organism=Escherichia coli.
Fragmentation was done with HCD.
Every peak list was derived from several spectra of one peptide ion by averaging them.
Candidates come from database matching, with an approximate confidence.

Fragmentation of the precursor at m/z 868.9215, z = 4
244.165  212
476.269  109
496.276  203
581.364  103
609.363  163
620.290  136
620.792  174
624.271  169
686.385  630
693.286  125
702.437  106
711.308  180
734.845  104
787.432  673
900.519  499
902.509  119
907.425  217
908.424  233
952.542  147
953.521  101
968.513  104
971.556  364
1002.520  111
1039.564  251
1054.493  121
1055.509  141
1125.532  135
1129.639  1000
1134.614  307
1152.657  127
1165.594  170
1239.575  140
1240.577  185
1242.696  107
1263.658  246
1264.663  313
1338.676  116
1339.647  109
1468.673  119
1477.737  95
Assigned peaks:
476.269,y4
702.437,y6
952.542,y8
1039.564,y9
1152.657,y10
1338.676,y12
1240.577,b12
1134.614,y10-H2O
1263.658,y11-H2O
1264.663,y11-NH3
Rank 1: GGLNLTNEELAQTFTEWN(deam)N(deam)GELSSYLIDITK
Probability: 30%
Competing matches: GGLNLTN(deam)EELAQTFTEWNN(deam)GELSSYLIDITK (10%); GGLN(deam)LTNEELAQTFTEWNN(deam)GELSSYLIDITK (10%); another sequence or form (50%)